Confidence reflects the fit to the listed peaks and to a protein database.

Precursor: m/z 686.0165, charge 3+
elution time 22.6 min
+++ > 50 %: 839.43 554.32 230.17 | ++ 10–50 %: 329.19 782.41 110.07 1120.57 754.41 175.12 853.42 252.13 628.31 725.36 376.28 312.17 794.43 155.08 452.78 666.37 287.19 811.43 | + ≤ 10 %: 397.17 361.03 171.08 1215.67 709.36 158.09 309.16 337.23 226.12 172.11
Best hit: (tmt)-GPP(ox)GPMGPPGLAGPP(ox)GEPGR
Match probability: 0.70
Alternatives: something else - 0.30
Precursor neutral mass: 2055.028 Da
Annotated peaks: internal-GP (155.08), y1-NH3 (158.09), internal-P(ox)G (171.08), y1 (175.12), internal-AGP (226.12), intact tag (230.17), internal-GPP (252.13), b1 (287.19), internal-GPPG (309.16), y3-NH3 (312.17), y3 (329.19), internal-PP(ox)GE (397.17), b4 (554.32), y6 (628.31), y7 (725.36), a6 (754.41), b6 (782.41), b7 (839.43), y9 (853.42), y12 (1120.57)

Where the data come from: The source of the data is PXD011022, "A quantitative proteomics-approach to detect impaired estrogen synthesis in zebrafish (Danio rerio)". Sample organism: Danio rerio. Sample conditions: material: testis; time: 21 days exposure. Proteins were cut into peptides with trypsin. Run on Q Exactive.